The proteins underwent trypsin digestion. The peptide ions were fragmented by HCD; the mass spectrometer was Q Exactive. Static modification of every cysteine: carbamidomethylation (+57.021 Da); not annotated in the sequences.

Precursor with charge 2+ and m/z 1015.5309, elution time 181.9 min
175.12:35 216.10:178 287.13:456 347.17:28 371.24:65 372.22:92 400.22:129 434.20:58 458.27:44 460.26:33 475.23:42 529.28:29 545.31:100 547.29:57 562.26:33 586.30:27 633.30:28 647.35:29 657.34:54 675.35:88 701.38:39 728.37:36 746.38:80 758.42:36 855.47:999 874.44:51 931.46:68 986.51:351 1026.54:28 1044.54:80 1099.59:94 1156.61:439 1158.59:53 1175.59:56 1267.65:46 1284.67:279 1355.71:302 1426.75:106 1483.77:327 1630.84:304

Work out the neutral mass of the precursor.
It is 2029.047 Da, since (m/z − 1.00728) × 2 gives that value.

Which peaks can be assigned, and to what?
{"175.12": "y1", "216.10": "b2", "287.13": "b3", "347.17": "internal-FGAA", "371.24": "y3", "372.22": "a4", "400.22": "b4", "458.27": "y4", "460.26": "internal-QAIF", "529.28": "b5-H2O", "545.31": "y5", "547.29": "b5", "586.30": "b6-H2O", "647.35": "a7", "657.34": "b7-H2O", "675.35": "b7", "728.37": "b8-H2O", "746.38": "b8", "758.42": "y8", "855.47": "y9", "874.44": "b9", "931.46": "b10", "986.51": "y10", "1026.54": "b11-H2O", "1044.54": "b11", "1099.59": "y11", "1156.61": "y12", "1175.59": "b12", "1267.65": "y13-NH3", "1284.67": "y13", "1355.71": "y14", "1426.75": "y15", "1483.77": "y16", "1630.84": "y17"}

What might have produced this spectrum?
SQAIFGAAQGLMPGGVSSPVR [99%]